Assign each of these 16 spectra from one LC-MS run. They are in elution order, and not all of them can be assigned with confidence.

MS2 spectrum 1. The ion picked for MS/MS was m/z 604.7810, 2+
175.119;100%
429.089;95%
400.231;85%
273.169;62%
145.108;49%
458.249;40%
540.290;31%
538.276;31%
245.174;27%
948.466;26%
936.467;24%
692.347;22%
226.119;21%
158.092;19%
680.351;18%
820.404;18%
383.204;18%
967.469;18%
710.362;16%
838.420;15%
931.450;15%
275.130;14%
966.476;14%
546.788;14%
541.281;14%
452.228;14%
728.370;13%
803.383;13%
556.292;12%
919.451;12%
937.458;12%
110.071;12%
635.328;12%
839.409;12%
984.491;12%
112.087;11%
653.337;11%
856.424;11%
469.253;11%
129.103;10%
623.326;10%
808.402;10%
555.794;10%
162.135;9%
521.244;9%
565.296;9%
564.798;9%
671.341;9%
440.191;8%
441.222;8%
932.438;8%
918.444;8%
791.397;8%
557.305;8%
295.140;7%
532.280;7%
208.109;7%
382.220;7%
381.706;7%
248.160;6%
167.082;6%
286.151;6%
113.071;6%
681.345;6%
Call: (itraq4)-QQGPSS(ph)PQR (very likely)
PTMs: an iTRAQ 4-plex tag on the N-terminus and phosphorylation on S6
Order not shown by the fragments: Q2-G3, P4-S6, P7-Q8
Fragment annotation:
112.087: immonium R-NH3
145.108: cleaved tag
158.092: y1-NH3
175.119: y1
226.119: internal PQ
245.174: a1
273.169: b1
286.151: y2-NH3
382.220: y3-H2O
383.204: b2-H2O
400.231: y3
441.222: b3-NH3
458.249: b3
469.253: y4-H3PO4
538.276: b4-NH3
555.794: parent-H3PO4++
556.292: y5-H3PO4
557.305: y5-H3PO4 M+1
653.337: y6-H3PO4
710.362: y7-H3PO4
808.402: b7-H3PO4
838.420: y8-H3PO4
936.467: b8-H3PO4
937.458: b8-H3PO4 M+1

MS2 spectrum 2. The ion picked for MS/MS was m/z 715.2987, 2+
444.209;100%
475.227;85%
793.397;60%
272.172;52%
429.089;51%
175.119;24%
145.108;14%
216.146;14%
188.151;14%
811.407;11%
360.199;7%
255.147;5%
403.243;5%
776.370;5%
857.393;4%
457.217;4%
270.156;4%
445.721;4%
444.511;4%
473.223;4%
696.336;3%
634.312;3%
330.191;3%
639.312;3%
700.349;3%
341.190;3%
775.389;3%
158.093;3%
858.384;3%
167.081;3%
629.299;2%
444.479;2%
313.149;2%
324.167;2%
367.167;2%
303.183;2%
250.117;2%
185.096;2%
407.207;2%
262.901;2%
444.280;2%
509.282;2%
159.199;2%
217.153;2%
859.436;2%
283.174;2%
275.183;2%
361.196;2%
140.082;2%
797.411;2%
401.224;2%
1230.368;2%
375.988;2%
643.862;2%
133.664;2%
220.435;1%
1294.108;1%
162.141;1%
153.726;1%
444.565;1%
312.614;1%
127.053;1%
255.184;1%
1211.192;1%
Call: (itraq4)-ASGDPGASGM(ox)S(ph)PR (very likely)
PTMs: an iTRAQ 4-plex tag on the N-terminus, oxidation on M10 and phosphorylation on S11
Order not shown by the fragments: P5-G6, S8-S11
Fragment annotation:
145.108: cleaved tag
158.093: y1-NH3
175.119: y1
188.151: a1
216.146: b1
217.153: b1 M+1
255.147: y2-NH3
272.172: y2
275.183: a2
303.183: b2
313.149: internal PGAS
341.190: y3-H3PO4
360.199: b3
361.196: b3 M+1
457.217: b4-H2O
475.227: b4
629.299: b6
700.349: b7
857.393: y9-H3PO4
858.384: y9-H3PO4 M+1

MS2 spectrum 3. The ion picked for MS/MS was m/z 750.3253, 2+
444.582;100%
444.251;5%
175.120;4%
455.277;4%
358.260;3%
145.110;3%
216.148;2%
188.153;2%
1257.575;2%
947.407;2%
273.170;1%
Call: (itraq4)-AGLS(ph)PANC(cam)QSDR (very likely)
PTMs: an iTRAQ 4-plex tag on the N-terminus, phosphorylation on S4 and carbamidomethylation on C8
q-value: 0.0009
Order not shown by the fragments: L3-S4, P5-D11
Fragment annotation:
145.110: cleaved tag
175.120: y1
188.153: a1
216.148: b1
273.170: b2
358.260: a3
455.277: b4-H3PO4
947.407: y8

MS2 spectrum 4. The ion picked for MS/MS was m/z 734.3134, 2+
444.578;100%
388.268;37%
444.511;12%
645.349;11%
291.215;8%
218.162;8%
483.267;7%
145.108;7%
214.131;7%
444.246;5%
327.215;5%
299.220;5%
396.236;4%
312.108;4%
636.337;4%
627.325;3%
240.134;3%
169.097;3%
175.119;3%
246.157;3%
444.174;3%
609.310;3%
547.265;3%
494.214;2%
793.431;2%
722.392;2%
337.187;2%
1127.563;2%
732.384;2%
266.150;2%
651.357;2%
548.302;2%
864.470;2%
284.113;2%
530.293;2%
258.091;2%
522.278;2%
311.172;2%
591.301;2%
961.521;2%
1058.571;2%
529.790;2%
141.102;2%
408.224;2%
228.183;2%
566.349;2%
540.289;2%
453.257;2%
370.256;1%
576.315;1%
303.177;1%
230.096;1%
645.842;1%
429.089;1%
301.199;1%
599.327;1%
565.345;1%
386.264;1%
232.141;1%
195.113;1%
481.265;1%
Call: (itraq4)-S(ph)LS(ph)GSSPC(cam)PK(itraq4) (likely); else (itraq4)-S(ph)LSGS(ph)SPC(cam)PK(itraq4) (long shot); else (itraq4)-S(ph)LSGSS(ph)PC(cam)PK(itraq4) (long shot)
The site of the modification is ambiguous.
Fragment annotation for the leading candidate:
145.108: cleaved tag
284.113: a1
291.215: y1
312.108: b1
327.215: b2-H3PO4
370.256: y2-H2O
388.268: y2
494.214: b3-H3PO4
530.293: y3-H2O
548.302: y3
645.349: y4
732.384: y5

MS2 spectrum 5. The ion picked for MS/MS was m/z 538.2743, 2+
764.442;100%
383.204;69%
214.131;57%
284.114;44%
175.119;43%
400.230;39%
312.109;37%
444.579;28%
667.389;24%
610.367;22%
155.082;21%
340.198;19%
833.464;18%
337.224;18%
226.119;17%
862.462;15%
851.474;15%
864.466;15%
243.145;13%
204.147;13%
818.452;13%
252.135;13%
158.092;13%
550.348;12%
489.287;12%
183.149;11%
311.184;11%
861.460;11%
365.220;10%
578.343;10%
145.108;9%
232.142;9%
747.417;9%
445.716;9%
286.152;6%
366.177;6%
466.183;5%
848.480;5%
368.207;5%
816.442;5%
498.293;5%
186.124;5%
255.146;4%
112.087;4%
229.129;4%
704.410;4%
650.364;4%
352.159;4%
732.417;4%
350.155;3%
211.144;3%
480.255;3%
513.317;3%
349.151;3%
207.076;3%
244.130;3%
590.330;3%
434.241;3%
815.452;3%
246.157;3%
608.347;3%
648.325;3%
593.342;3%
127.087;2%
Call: (itraq4)-S(ph)PGPLPGAR (near certain)
PTMs: an iTRAQ 4-plex tag on the N-terminus and phosphorylation on S1
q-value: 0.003
Order not shown by the fragments: P6-G7
Fragment annotation:
112.087: immonium R-NH3
127.087: internal PG-CO
145.108: cleaved tag
155.082: internal PG
158.092: y1-NH3
175.119: y1
183.149: internal PL-CO
211.144: internal PL
226.119: internal PGA
229.129: y2-NH3
246.157: y2
252.135: internal PGP
284.114: a1
286.152: y3-NH3
311.184: b2-H3PO4
312.109: b1
365.220: internal PGPL
368.207: b3-H3PO4
383.204: y4-NH3
400.230: y4
466.183: b3
489.287: parent-H3PO4++
513.317: y5
578.343: b5-H3PO4
593.342: y6-NH3
610.367: y6
650.364: y7-NH3
667.389: y7
732.417: b7-H3PO4
747.417: y8-NH3
764.442: y8

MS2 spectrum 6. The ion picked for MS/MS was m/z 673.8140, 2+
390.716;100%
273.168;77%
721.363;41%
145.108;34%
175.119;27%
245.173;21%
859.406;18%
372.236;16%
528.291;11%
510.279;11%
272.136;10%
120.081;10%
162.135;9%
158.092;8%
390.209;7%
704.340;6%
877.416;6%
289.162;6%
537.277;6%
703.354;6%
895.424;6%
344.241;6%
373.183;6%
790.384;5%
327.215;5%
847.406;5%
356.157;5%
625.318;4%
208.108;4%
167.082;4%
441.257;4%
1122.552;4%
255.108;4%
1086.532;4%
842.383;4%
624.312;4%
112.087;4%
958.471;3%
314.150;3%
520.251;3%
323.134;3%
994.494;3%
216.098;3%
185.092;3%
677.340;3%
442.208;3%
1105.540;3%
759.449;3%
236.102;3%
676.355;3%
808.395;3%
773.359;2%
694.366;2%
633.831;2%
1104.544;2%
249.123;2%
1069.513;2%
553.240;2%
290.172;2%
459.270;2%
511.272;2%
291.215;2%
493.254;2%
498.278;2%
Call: (itraq4)-QVSS(ph)PSFTNR (very likely); else (itraq4)-QVS(ph)SPSFTNR (long shot)
The site of the modification is ambiguous.
PTMs: an iTRAQ 4-plex tag on the N-terminus and phosphorylation on S4
Order not shown by the fragments: none
Fragment annotation for the leading candidate:
112.087: immonium R-NH3
120.081: immonium F
145.108: cleaved tag
158.092: y1-NH3
167.082: internal PS-H2O
175.119: y1
185.092: internal PS
216.098: internal TN
245.173: a1
249.123: internal FT
272.136: y2-NH3
273.168: b1
289.162: y2
344.241: a2
372.236: b2
373.183: y3-NH3
390.209: y3
441.257: b3-H2O
459.270: b3
520.251: y4-NH3
528.291: b4-H3PO4
537.277: y4
624.312: y5
703.354: y6-H2O
704.340: y6-NH3
721.363: y6
790.384: y7-H3PO4
877.416: y8-H3PO4

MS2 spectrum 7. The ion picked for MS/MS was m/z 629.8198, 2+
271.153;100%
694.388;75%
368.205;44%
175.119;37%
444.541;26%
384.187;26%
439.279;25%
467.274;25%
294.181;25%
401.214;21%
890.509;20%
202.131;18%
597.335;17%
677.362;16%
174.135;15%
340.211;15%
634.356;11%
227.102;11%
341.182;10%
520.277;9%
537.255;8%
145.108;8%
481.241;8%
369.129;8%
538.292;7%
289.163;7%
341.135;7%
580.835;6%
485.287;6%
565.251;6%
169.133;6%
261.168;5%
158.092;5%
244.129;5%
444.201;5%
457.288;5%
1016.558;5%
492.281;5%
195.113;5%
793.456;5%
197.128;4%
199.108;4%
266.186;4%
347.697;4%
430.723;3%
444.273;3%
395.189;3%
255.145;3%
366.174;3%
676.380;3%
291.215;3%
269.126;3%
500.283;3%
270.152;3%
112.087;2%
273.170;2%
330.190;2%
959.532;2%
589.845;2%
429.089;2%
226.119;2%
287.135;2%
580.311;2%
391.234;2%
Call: (itraq4)-GS(ph)PVPPVPER (near certain)
PTMs: an iTRAQ 4-plex tag on the N-terminus and phosphorylation on S2
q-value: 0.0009
Order not shown by the fragments: P8-E9
Fragment annotation:
112.087: immonium R-NH3
145.108: cleaved tag
158.092: y1-NH3
169.133: internal PV-CO
174.135: a1
175.119: y1
195.113: internal PP
197.128: internal PV
199.108: internal PE-CO
202.131: b1
227.102: internal PE
271.153: b2-H3PO4
287.135: y2-NH3
294.181: internal PVP
341.135: a2
347.697: y6++
368.205: b3-H3PO4
369.129: b2
384.187: y3-NH3
391.234: internal PVPP
401.214: y3
467.274: b4-H3PO4
500.283: y4
520.277: internal PPVPE
537.255: a4
565.251: b4
580.311: y5-NH3
580.835: parent-H3PO4++
597.335: y5
676.380: y6-H2O
677.362: y6-NH3
694.388: y6
793.456: y7
890.509: y8
959.532: y9-H3PO4

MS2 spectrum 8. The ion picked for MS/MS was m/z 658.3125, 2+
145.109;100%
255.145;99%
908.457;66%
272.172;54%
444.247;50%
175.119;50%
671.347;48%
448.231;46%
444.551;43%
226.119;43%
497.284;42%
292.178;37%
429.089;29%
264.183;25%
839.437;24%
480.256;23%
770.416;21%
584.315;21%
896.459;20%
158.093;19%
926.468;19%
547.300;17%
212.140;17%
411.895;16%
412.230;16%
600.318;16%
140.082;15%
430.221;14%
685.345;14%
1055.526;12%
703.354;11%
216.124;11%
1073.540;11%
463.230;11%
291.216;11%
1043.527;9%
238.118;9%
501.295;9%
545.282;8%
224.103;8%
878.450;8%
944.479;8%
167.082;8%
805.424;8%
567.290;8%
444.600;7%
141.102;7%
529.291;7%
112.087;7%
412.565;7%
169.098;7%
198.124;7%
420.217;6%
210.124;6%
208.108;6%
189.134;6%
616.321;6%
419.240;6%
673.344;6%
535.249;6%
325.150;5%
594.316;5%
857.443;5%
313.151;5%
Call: (itraq4)-FSS(ph)VSSPQPR (likely); else (itraq4)-FS(ph)SVSSPQPR (long shot)
The site of the modification is ambiguous.
Fragment annotation for the leading candidate:
112.087: immonium R-NH3
145.109: cleaved tag
158.093: y1-NH3
175.119: y1
198.124: internal PQ-CO
226.119: internal PQ
255.145: y2-NH3
264.183: a1
272.172: y2
292.178: b1
313.151: internal SPQ
420.217: y8-H3PO4++
448.231: b3-H3PO4
480.256: y4-NH3
497.284: y4
547.300: b4-H3PO4
567.290: y5-NH3
584.315: y5
671.347: y6
770.416: y7
839.437: y8-H3PO4
926.468: y9-H3PO4
1043.527: b9-H3PO4

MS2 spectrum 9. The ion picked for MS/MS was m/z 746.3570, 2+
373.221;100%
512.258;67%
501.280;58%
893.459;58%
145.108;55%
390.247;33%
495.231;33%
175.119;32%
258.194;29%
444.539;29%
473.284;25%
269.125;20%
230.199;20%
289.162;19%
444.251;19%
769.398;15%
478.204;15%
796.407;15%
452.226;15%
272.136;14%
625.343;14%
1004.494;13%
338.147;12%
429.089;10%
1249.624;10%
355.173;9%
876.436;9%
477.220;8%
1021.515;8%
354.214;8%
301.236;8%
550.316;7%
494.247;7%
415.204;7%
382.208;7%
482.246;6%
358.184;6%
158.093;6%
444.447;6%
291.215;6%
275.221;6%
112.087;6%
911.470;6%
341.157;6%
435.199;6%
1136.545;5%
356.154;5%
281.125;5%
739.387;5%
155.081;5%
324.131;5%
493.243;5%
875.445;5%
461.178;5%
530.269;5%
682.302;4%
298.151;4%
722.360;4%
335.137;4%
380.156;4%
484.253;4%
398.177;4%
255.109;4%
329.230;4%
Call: (itraq4)-LDQPGNLPGS(ph)NR (near certain)
PTMs: an iTRAQ 4-plex tag on the N-terminus and phosphorylation on S10
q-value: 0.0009
Order not shown by the fragments: P4-N6, L7-S10
Fragment annotation:
112.087: immonium R-NH3
145.108: cleaved tag
155.081: internal PG
158.093: y1-NH3
175.119: y1
230.199: a1
258.194: b1
269.125: internal PGN
272.136: y2-NH3
289.162: y2
358.184: y3-H3PO4
373.221: b2
382.208: internal PGNL
415.204: y4-H3PO4
473.284: a3
484.253: b3-NH3
501.280: b3
512.258: y5-H3PO4
625.343: y6-H3PO4
739.387: y7-H3PO4
769.398: b6
796.407: y8-H3PO4
893.459: y9-H3PO4
1021.515: y10-H3PO4
1136.545: y11-H3PO4

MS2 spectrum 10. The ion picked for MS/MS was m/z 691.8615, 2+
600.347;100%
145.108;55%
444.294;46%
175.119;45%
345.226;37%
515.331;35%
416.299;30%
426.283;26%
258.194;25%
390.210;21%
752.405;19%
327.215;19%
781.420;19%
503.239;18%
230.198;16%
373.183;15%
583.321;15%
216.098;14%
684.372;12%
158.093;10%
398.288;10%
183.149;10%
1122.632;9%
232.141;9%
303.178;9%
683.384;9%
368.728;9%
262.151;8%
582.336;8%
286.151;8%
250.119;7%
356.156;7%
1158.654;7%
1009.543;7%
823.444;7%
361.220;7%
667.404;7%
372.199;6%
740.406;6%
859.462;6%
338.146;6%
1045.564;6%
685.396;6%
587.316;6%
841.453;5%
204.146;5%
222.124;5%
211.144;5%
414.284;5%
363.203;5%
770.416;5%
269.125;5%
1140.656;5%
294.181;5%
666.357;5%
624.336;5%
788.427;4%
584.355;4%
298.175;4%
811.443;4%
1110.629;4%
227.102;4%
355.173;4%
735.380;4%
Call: (itraq4)-LSVAST(ph)PISQR (very likely); else (itraq4)-LSVAS(ph)TPISQR (long shot)
The site of the modification is ambiguous.
PTMs: an iTRAQ 4-plex tag on the N-terminus and phosphorylation on T6
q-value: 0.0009
Order not shown by the fragments: S5-T6, P7-I8
Fragment annotation for the leading candidate:
145.108: cleaved tag
158.093: y1-NH3
175.119: y1
183.149: internal PI-CO
211.144: internal PI
216.098: internal SQ
230.198: a1
258.194: b1
286.151: y2-NH3
298.175: internal PIS
303.178: y2
327.215: b2-H2O
345.226: b2
372.199: y3-H2O
373.183: y3-NH3
390.210: y3
416.299: a3
426.283: b3-H2O
444.294: b3
515.331: b4
582.336: y5-H2O
583.321: y5-NH3
584.355: b5-H2O
600.347: y5
683.384: y6-H3PO4
685.396: b6-H3PO4
770.416: y7-H3PO4
841.453: y8-H3PO4
1110.629: b10-H3PO4

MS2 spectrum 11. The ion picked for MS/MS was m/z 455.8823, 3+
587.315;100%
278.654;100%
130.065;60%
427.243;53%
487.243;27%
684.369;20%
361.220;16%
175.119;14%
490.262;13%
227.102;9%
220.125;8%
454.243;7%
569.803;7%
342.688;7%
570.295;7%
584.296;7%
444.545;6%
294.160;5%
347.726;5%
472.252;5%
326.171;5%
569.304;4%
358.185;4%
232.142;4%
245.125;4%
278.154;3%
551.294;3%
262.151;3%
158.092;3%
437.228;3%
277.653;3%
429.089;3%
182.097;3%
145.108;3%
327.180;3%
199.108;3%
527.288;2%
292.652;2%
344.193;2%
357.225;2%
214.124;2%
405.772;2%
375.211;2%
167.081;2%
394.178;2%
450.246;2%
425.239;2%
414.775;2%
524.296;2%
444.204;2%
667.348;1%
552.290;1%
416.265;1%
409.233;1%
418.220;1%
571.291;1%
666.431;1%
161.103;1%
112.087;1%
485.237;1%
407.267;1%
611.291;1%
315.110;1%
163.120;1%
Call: (itraq4)-SWS(ph)PPPEVSR (near certain)
PTMs: an iTRAQ 4-plex tag on the N-terminus and phosphorylation on S3
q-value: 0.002
Order not shown by the fragments: S3-P4
Fragment annotation:
112.087: immonium R-NH3
145.108: cleaved tag
158.092: y1-NH3
175.119: y1
199.108: internal PE-CO
227.102: internal PE
232.142: b1
245.125: y2-NH3
262.151: y2
294.160: y5++
326.171: internal PEV
342.688: y6++
344.193: y3-NH3
361.220: y3
418.220: b2
472.252: y4-H2O
487.243: b3-H3PO4
490.262: y4
569.304: y5-H2O
584.296: b4-H3PO4
587.315: y5
667.348: y6-NH3
684.369: y6

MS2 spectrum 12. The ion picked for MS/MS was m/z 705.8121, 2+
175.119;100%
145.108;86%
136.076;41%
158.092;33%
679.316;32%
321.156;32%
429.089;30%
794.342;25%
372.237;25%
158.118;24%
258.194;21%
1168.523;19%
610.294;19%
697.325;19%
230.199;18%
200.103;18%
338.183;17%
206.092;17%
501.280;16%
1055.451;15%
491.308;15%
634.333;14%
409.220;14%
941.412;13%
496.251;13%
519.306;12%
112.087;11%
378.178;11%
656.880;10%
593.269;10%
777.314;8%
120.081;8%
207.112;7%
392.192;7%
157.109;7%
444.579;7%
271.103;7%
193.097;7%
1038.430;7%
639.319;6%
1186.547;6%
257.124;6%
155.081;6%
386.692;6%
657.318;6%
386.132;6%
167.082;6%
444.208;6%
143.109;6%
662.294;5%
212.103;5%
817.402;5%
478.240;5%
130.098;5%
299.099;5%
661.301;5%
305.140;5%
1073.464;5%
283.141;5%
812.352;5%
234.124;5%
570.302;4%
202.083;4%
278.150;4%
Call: (itraq4)-INFDS(ph)NSAYR (near certain)
PTMs: an iTRAQ 4-plex tag on the N-terminus and phosphorylation on S5
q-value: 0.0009
Order not shown by the fragments: none
Fragment annotation:
112.087: immonium R-NH3
120.081: immonium F
136.076: immonium Y
145.108: cleaved tag
157.109: y1-H2O
158.092: y1-NH3
175.119: y1
202.083: internal NS
230.199: a1
258.194: b1
321.156: y2-NH3
338.183: y2
372.237: b2
392.192: y3-NH3
409.220: y3
478.240: y4-H2O
491.308: a3
496.251: y4
519.306: b3
593.269: y5-NH3
610.294: y5
634.333: b4
679.316: y6-H3PO4
794.342: y7-H3PO4
817.402: b6-H3PO4
941.412: y8-H3PO4

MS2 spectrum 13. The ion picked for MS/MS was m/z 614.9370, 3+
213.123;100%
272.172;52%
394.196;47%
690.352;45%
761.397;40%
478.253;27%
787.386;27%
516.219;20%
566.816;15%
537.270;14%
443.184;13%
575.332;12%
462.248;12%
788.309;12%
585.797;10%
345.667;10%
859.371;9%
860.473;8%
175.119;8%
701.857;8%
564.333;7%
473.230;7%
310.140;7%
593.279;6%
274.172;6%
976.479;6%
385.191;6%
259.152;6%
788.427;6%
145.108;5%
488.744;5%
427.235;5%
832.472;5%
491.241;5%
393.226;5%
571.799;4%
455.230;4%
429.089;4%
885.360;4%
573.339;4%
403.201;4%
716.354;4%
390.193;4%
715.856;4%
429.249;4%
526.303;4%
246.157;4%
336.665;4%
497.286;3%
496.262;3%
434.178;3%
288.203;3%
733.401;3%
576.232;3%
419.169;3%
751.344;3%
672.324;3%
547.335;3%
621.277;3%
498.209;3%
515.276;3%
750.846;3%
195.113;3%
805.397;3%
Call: (itraq4)-TFS(ph)LDAVPPDHS(ph)PR (near certain)
PTMs: an iTRAQ 4-plex tag on the N-terminus, phosphorylation on S3 and phosphorylation on S12
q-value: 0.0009
Order not shown by the fragments: S3-A6, P8-D10, H11-S12
Fragment annotation:
145.108: cleaved tag
175.119: y1
195.113: internal PP
246.157: b1
272.172: y2
310.140: internal PPD
345.667: y6-H3PO4++
393.226: b2
394.196: y7-H3PO4++
434.178: y7-H2O++
443.184: y7++
462.248: b3-H3PO4
478.253: y4-H3PO4
575.332: b4-H3PO4
576.232: y4
593.279: y5-H3PO4
690.352: b5-H3PO4
761.397: b6-H3PO4
787.386: y7-H3PO4
859.371: b6
885.360: y7

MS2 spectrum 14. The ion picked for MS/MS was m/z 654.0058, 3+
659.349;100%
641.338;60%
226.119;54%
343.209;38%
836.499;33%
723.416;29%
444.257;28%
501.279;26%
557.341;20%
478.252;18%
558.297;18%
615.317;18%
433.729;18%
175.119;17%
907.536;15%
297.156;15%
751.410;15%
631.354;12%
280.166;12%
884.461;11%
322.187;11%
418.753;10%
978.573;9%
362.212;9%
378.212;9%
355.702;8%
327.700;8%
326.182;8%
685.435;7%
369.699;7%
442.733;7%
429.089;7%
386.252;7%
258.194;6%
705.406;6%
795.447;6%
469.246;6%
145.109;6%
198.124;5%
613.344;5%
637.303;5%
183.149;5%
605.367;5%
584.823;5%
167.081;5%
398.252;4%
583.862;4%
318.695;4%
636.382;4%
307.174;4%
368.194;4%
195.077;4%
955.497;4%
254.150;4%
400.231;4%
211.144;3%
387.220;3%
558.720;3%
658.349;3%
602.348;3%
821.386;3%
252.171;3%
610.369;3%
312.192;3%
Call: (itraq4)-LQDGTPQAALS(ph)PLTPAR (near certain)
PTMs: an iTRAQ 4-plex tag on the N-terminus and phosphorylation on S11
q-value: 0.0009
Order not shown by the fragments: P6-Q7, A9-L10, P15-A16
Fragment annotation:
145.109: cleaved tag
175.119: y1
183.149: internal PL-CO
198.124: internal PQ-CO
211.144: internal PL
226.119: internal PQ
258.194: b1
297.156: internal PQA
312.192: internal PLT
318.695: y6-H2O++
326.182: y3-NH3
327.700: y6++
343.209: y3
362.212: y7-H3PO4++
368.194: internal PQAA
386.252: b2
418.753: y8-H3PO4++
444.257: y4
501.279: b3
557.341: y5
558.297: b4
602.348: y12-H3PO4++
631.354: a5
636.382: y6-H2O
641.338: b5-H2O
659.349: b5
723.416: y7-H3PO4
821.386: y7
836.499: y8-H3PO4
884.461: b7
907.536: y9-H3PO4
955.497: b8
978.573: y10-H3PO4

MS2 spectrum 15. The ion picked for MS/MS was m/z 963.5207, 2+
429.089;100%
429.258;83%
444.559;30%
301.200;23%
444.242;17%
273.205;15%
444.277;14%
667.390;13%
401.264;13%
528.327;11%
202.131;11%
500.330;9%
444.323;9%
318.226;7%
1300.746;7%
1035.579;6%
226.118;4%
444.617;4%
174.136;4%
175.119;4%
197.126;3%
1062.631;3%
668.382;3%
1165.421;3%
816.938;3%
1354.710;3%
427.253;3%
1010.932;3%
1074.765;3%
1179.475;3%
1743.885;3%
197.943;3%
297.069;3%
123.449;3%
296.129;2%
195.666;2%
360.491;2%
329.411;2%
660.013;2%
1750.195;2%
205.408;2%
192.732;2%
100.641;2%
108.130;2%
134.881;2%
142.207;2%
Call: (itraq4)-GVQVPVS(ph)PGTIPQPVAR (very likely)
PTMs: an iTRAQ 4-plex tag on the N-terminus and phosphorylation on S7
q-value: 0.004
Order not shown by the fragments: P5-I11, P12-A16
Fragment annotation:
174.136: a1
175.119: y1
197.126: internal VP
202.131: b1
226.118: internal PQ
273.205: a2
301.200: b2
401.264: a3
429.258: b3
500.330: a4
528.327: b4
667.390: y6
668.382: y6 M+1
1300.746: y13-H3PO4

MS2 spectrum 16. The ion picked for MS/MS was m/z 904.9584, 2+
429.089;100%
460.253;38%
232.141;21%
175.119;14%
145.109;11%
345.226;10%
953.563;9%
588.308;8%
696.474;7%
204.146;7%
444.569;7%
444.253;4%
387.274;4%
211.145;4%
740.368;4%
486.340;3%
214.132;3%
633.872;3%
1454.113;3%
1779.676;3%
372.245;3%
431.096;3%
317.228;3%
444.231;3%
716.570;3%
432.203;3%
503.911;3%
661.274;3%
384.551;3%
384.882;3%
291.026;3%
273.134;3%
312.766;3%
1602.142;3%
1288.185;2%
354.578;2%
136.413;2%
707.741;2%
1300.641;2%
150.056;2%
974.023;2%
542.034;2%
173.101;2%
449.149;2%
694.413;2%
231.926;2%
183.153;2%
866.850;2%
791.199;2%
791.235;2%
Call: (itraq4)-SLDQTS(ph)PC(cam)PLVLVR (likely); else (itraq4)-SLDQT(ph)SPC(cam)PLVLVR (long shot)
The site of the modification is ambiguous.
Fragment annotation for the leading candidate:
145.109: cleaved tag
175.119: y1
204.146: a1
232.141: b1
317.228: a2
345.226: b2
387.274: y3
460.253: b3
486.340: y4
588.308: b4
696.474: y6
953.563: y8

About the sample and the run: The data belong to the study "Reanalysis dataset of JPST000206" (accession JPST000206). Material from Homo sapiens was analysed. Sample conditions: strain: HCT116; material: cells; extract: IMAC phosphopeptide enrichment; itraq mix: metastatic clone (116, 117) and non-metastatic parent clone (114, 115). Protein cleavage by trypsin. The instrument was LTQ Orbitrap Velos.